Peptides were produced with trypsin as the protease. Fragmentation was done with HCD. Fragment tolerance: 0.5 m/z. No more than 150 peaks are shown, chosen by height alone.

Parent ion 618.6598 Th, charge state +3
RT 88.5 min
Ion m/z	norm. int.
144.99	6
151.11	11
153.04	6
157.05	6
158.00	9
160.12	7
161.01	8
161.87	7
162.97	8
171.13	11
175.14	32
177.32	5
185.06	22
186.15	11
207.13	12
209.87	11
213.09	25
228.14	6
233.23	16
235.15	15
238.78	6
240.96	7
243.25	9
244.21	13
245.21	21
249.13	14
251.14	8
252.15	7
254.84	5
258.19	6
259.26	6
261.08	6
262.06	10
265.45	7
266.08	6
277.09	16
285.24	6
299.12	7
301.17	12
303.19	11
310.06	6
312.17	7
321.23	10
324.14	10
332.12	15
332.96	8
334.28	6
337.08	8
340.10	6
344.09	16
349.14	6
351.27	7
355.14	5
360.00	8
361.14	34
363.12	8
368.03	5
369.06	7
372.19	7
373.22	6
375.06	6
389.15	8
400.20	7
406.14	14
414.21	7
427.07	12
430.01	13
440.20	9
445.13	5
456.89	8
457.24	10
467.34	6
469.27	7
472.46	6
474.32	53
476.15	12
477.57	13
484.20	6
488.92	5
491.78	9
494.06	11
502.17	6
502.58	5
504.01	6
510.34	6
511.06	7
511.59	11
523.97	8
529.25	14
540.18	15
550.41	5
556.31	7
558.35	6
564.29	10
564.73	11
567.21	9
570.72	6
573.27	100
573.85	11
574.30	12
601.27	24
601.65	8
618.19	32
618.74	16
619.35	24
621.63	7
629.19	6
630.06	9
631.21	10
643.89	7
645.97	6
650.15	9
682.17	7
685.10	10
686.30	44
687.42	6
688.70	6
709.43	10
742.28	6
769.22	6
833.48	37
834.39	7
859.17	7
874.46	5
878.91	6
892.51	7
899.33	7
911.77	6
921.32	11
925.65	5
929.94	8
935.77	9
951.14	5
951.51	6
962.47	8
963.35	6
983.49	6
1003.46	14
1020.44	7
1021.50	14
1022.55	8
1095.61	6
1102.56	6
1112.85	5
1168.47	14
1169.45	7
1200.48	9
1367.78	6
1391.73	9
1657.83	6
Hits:
- [+57.0215]-DKEVSFEEFIVLVSR, uncertain
- D[+57.0215]KEVSFEEFIVLVSR, outside chance
- DK[+57.0215]EVSFEEFIVLVSR, outside chance
Localization is not certain.
Precursor neutral mass: 1852.958 Da
Identified fragments for the leading candidate: 144.99 [a1] | 151.11 [b2(2+)] | 157.05 [y1-H2O] | 158.00 [y1-NH3] | 175.14 [y1] | 262.06 [y2] | 301.17 [b2] | 344.09 [y3-NH3 or y6(2+)] | 361.14 [y3] | 430.01 [b3] | 457.24 [y4-NH3] | 474.32 [y4] | 511.59 [b8(2+)] | 529.25 [b4] | 573.27 [y5] | 686.30 [y6] | 687.42 [y6 iso1] | 833.48 [y7] | 834.39 [y7 iso1] | 892.51 [b7] | 962.47 [y8] | 963.35 [y8 iso1] | 1021.50 [b8] | 1022.55 [b8 iso1] | 1168.47 [b9] | 1169.45 [b9 iso1]